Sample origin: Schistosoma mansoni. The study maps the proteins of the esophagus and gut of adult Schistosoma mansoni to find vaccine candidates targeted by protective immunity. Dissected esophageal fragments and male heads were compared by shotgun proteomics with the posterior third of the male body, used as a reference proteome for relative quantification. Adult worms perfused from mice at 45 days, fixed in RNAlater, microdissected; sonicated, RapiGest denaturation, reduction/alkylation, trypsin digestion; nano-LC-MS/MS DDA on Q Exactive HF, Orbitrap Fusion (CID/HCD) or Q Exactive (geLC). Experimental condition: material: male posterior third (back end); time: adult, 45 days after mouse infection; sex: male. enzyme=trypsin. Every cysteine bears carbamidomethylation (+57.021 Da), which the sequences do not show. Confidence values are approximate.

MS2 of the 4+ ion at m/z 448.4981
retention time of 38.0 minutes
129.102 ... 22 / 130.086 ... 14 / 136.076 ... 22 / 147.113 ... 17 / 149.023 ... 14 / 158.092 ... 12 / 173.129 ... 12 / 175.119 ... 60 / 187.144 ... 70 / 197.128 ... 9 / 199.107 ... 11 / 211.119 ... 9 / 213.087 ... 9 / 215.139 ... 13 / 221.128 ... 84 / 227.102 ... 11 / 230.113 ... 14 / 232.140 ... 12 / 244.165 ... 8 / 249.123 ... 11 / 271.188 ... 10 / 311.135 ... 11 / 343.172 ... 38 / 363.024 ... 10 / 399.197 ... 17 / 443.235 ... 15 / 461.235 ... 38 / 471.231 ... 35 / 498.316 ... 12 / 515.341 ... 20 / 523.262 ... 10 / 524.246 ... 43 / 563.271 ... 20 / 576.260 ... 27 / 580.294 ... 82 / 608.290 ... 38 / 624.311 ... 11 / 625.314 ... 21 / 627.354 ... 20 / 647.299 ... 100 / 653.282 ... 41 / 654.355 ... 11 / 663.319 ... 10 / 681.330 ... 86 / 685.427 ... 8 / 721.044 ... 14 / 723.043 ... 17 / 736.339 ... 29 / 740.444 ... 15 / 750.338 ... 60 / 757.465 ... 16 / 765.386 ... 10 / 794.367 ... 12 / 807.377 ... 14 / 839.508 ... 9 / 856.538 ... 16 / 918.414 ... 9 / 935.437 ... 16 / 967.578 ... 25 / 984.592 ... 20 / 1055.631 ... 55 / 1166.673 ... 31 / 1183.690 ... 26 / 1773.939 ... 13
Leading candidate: ARDQHQAQVIEALRR [98%]
Monoisotopic mass: 1789.9660 Da; Bond coverage: 9 of 14; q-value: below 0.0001; Residues the ladder does not order: A1-D3, I10-E11, A12-R14
Fragment annotation: 175.119 y1, 515.341 y4, 757.465 y6, 856.538 y7, 984.592 y8, 1055.631 y9, 1183.690 y10, 343.172 b3, 471.231 b4, 608.290 b5, 935.437 b8, 158.092 y1-NH3, 498.316 y4-NH3, 627.354 y5-NH3, 740.444 y6-NH3, 839.508 y7-NH3, 1166.673 y10-NH3, 211.119 b2-NH3, 918.414 b8-NH3, 443.235 a4, 580.294 a5